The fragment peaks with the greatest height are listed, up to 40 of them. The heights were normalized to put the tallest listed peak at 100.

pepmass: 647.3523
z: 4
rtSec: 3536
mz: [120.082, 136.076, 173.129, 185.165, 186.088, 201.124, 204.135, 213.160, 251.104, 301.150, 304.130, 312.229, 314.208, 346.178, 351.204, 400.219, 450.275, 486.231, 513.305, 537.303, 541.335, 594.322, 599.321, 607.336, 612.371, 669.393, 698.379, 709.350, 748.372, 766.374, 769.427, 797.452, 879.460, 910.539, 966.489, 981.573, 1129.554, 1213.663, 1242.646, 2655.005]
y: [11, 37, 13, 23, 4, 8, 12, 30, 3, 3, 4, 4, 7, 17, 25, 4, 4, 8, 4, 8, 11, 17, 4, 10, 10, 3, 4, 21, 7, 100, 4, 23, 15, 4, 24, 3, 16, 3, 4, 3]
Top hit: VLVTGAAGQIAYSLLYSIGN(+0.98)GSVFGK
Chance of being right: 99%
PTMs: deamidation on N20
Mass error: +2.3 ppm
Bond coverage: 19 of 25
Source protein: Malate dehydrogenase, cytoplasmic (MDH1, P40925)
Precursor neutral mass: 2585.380 Da
Peak assignments: y2 +GK = 204.135 | y3 +F = 351.204 | y4 +V = 450.275 | y5 +S = 537.303 | y6 +G = 594.322 | y7 +N(+0.98) = 709.350 | y8 +G = 766.374 | y9 +I = 879.460 | y10 +S = 966.489 | y11 +Y = 1129.554 | y12 +L = 1242.646 | b2 +VL = 213.160 | b3 +V = 312.229 | b6 +TGA = 541.335 | b7 +A = 612.371 | b8 +G = 669.393 | b9 +Q = 797.452 | b10 +I = 910.539 | b11 +A = 981.573 | y7-H2O 2+ = 346.178 | b13-H2O = 1213.663 | a2 = 185.165 | internal VT-CO = 173.129 | internal GQ = 186.088 | internal VT = 201.124 | internal YS = 251.104 | internal TGAA = 301.150 | internal LVT = 314.208 | immonium F = 120.082 | immonium Y = 136.076

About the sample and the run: Organism: Homo sapiens. The proteins were cleaved with trypsin. Dissociation method: HCD.